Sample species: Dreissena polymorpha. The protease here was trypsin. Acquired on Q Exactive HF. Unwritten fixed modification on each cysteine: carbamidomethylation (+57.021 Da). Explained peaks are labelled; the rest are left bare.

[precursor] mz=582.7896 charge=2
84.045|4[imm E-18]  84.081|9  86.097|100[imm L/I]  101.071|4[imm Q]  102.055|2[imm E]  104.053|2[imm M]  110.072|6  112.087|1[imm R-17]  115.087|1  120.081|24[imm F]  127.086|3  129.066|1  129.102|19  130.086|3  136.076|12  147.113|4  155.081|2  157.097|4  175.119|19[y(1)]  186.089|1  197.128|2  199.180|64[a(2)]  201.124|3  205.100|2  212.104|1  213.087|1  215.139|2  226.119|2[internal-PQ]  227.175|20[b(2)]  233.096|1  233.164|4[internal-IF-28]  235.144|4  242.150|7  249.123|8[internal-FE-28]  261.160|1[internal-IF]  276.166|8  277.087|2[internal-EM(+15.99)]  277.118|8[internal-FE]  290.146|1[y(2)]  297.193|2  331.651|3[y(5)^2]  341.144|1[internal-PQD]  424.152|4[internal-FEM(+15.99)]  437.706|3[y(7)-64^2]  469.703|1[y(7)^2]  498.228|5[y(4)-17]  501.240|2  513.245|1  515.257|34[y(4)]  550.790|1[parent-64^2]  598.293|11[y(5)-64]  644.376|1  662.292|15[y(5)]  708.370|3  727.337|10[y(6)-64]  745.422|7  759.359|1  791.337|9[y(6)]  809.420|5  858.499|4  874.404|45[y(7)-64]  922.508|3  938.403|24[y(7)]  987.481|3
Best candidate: LIFEM(+15.99)PQDR
ID confidence: very strong
Could also be: -
Mods: oxidation on M5; Formula: C51H81N13O16S; Calculated mass: 1163.5645 Da; Precursor mass error: +0.1 ppm; Share of listed intensity explained: 77%; Bond coverage: 6 of 8; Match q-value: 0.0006; Protein match: Ras GTPase-activating-like protein IQGAP1 (DPMN_106592, A0A9D4K591); Position in protein: 1111-1119; Protein's organism: Dreissena polymorpha